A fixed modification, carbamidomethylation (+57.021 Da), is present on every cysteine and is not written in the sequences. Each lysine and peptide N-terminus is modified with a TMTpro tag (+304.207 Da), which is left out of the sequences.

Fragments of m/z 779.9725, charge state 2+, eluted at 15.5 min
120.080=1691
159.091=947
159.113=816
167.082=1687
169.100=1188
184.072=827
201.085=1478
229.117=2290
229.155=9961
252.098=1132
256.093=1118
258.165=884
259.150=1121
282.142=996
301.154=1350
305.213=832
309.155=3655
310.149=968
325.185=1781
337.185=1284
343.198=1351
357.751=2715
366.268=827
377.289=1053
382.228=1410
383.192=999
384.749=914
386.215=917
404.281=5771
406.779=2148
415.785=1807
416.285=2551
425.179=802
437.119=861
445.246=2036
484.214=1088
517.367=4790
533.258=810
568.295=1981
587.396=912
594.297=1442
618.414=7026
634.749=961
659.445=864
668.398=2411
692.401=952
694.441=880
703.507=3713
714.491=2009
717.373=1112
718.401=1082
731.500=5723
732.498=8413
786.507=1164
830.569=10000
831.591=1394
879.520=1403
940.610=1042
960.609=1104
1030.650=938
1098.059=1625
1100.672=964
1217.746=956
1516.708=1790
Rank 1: VLTIVEASVNPI
Match confidence: very strong, 99%
Chemical formula: C65[13C]7H124N14[15N]2O21
Theoretical neutral mass: 1557.9302 Da
Mass error: +0.1 ppm
Intensity explained: 40%
Bond coverage: 8 of 11
Taxon: Homo sapiens
Precursor neutral mass: 1557.930 Da
Cleavage: one end was not made by the enzyme
Peak labels: 830.569 [b5] | 229.155 [y2] | 618.414 [b3] | 404.281 [b1] | 731.500 [b4] | 517.367 [b2] | 703.507 [a4] | 325.185 [y3-18] | 343.198 [y3] | 1030.650 [b7] | 305.213 [intact tag]

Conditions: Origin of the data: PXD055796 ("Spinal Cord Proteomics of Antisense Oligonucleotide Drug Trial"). In terms of species, the sample is from Homo sapiens. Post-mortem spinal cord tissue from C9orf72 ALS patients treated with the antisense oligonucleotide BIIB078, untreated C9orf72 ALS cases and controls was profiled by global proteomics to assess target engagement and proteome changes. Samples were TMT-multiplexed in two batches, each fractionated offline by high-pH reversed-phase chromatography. Sample conditions: run type: fraction series; material: spinal cord tissue; extract: high-pH reversed-phase peptide fraction; fraction: 06. Proteins were proteolysed with trypsin. Instrument = Orbitrap Astral; fragmentation = HCD.